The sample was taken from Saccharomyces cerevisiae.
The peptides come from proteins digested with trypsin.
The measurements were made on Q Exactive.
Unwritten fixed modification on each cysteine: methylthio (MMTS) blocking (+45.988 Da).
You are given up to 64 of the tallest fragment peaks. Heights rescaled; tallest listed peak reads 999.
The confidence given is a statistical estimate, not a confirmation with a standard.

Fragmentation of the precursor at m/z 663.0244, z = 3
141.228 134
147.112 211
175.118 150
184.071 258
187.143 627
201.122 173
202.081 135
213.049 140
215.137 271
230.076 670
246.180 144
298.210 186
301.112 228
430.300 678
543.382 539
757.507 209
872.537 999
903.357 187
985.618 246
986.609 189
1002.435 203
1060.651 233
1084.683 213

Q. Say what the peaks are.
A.
| m/z | ion |
|---|---|
| 147.112 | y1 +K |
| 246.180 | y2 +V |
| 430.300 | y4 +AL |
| 543.382 | y5 +L |
| 757.507 | y7 +TI |
| 872.537 | y8 +D |
| 985.618 | y9 +I |
| 1084.683 | y10 +V |
| 230.076 | b2 +ND |
| 301.112 | b3 +A |
| 903.357 | b8 |
| 1002.435 | b9 +V |
| 213.049 | b2-NH3 |
| 202.081 | a2 |
| 187.143 | int. TI-CO |
| 215.137 | int. TI |
| 298.210 | int. ILA |

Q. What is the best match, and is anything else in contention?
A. NDAESEKEVIDTILALVK
Match probability: 99%

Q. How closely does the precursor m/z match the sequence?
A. Compared with the calculated m/z (663.0246), the error amounts to -0.4 ppm.

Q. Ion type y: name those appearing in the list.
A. y1, y2, y4, y5, y7, y8, y9 and y10.